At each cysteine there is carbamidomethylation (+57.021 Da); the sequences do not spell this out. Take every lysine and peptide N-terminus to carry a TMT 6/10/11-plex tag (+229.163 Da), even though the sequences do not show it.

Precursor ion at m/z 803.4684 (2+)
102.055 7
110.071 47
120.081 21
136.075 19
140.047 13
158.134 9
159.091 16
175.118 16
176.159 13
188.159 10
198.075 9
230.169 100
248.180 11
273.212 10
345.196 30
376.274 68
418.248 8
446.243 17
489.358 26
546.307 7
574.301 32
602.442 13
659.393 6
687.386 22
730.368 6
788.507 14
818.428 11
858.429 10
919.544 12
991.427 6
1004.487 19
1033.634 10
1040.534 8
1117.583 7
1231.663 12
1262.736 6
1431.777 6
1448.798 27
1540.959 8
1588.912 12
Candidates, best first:
  DTQLMGEILK (0.99)
Modifications: only the fixed ones; Chemical formula: C65[13C]8H126N14[15N]2O21S; Calculated mass: 1604.9213 Da; Intensity explained: 57%; Organism: Nematostella vectensis; Observed mass: 1604.922 Da
Peak identities: 102.06 imm. E | 230.17 whole tag | 345.20 b1+ | 376.27 y1+ | 418.25 a2+ | 446.24 b2+ | 489.36 y2+ | 546.31 a3+ | 574.30 b3+ | 602.44 y3+ | 659.39 a4+ | 687.39 b4+ | 788.51 y5+ | 818.43 b5+ | 919.54 y6+ | 1004.49 b7+ | 1117.58 b8+

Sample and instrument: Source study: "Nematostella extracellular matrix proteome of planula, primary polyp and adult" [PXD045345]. organism=Nematostella vectensis. The sample: material: decellularized mesoglea (extracellular matrix). Peptides were generated by digestion with trypsin. The measurements were made on Q Exactive.